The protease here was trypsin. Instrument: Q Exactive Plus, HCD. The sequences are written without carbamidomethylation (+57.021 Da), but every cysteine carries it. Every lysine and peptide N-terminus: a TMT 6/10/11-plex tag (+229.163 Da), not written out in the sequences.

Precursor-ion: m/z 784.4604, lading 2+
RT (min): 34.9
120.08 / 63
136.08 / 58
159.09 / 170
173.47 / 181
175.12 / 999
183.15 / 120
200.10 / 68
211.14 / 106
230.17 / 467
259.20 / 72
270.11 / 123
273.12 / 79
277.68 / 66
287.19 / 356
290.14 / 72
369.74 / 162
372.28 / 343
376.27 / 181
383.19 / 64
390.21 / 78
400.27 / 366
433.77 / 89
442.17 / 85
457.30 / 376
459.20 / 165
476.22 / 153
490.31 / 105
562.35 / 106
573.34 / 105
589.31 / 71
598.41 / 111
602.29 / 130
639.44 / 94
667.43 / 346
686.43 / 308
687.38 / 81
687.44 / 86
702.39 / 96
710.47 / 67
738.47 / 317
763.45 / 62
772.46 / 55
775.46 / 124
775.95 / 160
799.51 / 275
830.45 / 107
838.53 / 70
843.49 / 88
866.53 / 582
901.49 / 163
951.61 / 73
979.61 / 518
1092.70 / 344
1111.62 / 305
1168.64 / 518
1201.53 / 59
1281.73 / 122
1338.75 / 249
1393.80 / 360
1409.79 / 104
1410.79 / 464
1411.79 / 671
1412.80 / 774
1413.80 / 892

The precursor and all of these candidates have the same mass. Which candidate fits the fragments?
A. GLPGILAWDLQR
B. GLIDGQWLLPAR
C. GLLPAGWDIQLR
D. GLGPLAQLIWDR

D

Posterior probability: 99%
Fragment annotation: [(175.12, "y(1)"), (290.14, "y(2)"), (476.22, "y(3)"), (589.31, "y(4)"), (702.39, "y(5)"), (830.45, "y(6)"), (901.49, "y(7)"), (1111.62, "y(9)"), (1168.64, "y(10)"), (1281.73, "y(11)"), (287.19, "b(1)"), (400.27, "b(2)"), (457.30, "b(3)"), (667.43, "b(5)"), (738.47, "b(6)"), (866.53, "b(7)"), (979.61, "b(8)"), (1092.70, "b(9)"), (1393.80, "b(11)"), (273.12, "y(2)-NH3"), (459.20, "y(3)-NH3"), (259.20, "a(1)"), (372.28, "a(2)"), (639.44, "a(5)"), (710.47, "a(6)"), (838.53, "a(7)"), (951.61, "a(8)"), (775.46, "p-H2O(2+)"), (775.95, "p-NH3(2+)"), (183.15, "int(PL-CO)"), (200.10, "int(AQ)"), (211.14, "int(PL)"), (159.09, "immonium W"), (230.17, "whole tag")]